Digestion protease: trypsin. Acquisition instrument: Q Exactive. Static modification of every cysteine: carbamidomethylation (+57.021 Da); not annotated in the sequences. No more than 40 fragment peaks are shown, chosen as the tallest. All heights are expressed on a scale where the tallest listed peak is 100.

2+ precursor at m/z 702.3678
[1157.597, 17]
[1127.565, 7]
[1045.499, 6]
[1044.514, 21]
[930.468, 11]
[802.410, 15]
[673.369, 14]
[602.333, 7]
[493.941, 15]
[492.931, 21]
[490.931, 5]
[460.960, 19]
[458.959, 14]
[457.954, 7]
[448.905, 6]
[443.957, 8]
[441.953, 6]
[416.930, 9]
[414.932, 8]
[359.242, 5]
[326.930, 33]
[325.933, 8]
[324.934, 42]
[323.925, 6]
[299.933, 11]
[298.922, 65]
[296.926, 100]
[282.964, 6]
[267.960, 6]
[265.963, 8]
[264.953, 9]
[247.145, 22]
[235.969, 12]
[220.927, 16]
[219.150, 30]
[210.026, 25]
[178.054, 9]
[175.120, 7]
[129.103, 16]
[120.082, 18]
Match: FVLNQEAQDLAR
ID confidence: 0.99
Mods: none | Calculated mass: 1402.7205 Da | Explained intensity: 26%
Peak annotations:
[1157.597, 17] (y10)
[1127.565, 7] (unknown)
[1045.499, 6] (b9)
[1044.514, 21] (y9)
[930.468, 11] (b8)
[802.410, 15] (b7)
[673.369, 14] (y6)
[602.333, 7] (b5)
[493.941, 15] (unknown)
[492.931, 21] (unknown)
[490.931, 5] (unknown)
[460.960, 19] (unknown)
[458.959, 14] (unknown)
[457.954, 7] (unknown)
[448.905, 6] (unknown)
[443.957, 8] (unknown)
[441.953, 6] (unknown)
[416.930, 9] (unknown)
[414.932, 8] (unknown)
[359.242, 5] (y3)
[326.930, 33] (unknown)
[325.933, 8] (unknown)
[324.934, 42] (unknown)
[323.925, 6] (unknown)
[299.933, 11] (unknown)
[298.922, 65] (unknown)
[296.926, 100] (unknown)
[282.964, 6] (unknown)
[267.960, 6] (unknown)
[265.963, 8] (unknown)
[264.953, 9] (unknown)
[247.145, 22] (b2)
[235.969, 12] (unknown)
[220.927, 16] (unknown)
[219.150, 30] (a2)
[210.026, 25] (unknown)
[178.054, 9] (unknown)
[175.120, 7] (y1)
[129.103, 16] (unknown)
[120.082, 18] (imm F)